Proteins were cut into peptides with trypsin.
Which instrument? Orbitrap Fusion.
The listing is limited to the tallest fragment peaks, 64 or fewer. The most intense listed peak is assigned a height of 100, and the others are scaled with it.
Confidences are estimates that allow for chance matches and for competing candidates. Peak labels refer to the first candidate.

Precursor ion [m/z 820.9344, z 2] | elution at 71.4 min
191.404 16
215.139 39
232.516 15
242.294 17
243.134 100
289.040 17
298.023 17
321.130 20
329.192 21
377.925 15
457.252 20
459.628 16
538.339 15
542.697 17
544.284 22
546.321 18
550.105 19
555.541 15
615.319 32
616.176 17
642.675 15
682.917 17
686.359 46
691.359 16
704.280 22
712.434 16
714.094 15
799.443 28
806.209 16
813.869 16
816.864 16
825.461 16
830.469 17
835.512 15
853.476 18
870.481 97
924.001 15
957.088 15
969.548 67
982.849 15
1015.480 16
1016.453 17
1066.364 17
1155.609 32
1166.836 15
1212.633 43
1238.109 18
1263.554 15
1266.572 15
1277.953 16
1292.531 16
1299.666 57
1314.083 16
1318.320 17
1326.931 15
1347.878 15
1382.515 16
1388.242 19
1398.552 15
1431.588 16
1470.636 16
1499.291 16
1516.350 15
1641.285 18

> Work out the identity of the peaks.
329.192 y3 | 457.252 y4 | 544.284 y5 | 615.319 y6 | 686.359 y7 | 799.443 y8 | 870.481 y9 | 969.548 y10 | 1155.609 y12 | 1212.633 y13 | 1299.666 y14 | 243.134 b2 | 691.359 y15-NH3(2+) | 215.139 a2

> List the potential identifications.
#1 LEVSGGEVALAASQGPR	0.99

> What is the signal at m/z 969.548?
m/z 969.548: y10, the last 10 residues (VALAASQGPR), charge 1+.

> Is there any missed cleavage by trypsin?
Count: 0.

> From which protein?
Mannose-6-phosphate isomerase (CHLRE_02g147650v5, A0A2K3E3M9), residues 341 to 357.

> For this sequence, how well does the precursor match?
Against the calculated m/z of 820.9338, the error is +0.8 ppm.